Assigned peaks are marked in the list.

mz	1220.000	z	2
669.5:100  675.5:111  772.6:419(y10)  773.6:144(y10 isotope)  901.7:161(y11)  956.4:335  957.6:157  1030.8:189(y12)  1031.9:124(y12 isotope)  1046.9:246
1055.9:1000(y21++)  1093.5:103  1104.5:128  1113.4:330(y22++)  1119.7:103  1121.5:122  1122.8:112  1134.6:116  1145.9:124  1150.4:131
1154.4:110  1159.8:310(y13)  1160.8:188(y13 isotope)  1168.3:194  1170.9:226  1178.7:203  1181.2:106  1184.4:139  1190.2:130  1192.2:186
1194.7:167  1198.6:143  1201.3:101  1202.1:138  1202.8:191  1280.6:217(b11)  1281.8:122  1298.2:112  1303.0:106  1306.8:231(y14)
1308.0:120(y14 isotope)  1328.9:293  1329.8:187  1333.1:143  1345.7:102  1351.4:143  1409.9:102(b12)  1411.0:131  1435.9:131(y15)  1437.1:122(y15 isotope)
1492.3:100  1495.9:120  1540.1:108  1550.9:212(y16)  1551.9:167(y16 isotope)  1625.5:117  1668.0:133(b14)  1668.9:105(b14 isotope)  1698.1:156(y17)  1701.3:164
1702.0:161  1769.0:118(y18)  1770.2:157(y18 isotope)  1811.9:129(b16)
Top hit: DVDPEDAFDEFEEEGSGPGGGGAR
Confidence: 0.99
Mods: none
Theoretical neutral mass: 2437.9782 Da
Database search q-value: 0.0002
Source protein: Small ribosomal subunit protein bS18c (SELMODRAFT_431295, D8TC52)
Location: 312-335
Organism: Selaginella moellendorffii
Measured neutral mass: 2437.985 Da
Residues whose order the peaks leave open: D1-V2, P4-D6, G15-S16, G17-R24

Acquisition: Derived from Selaginella moellendorffii. The sample: run type: fraction series; material: green tissue; extract: native protein extract, size exclusion chromatography; fraction: SEC fraction 05. Protease used: trypsin. Spectra were acquired on Orbitrap Fusion Lumos. Fragments were measured at unit resolution, so match them within 0.5 m/z.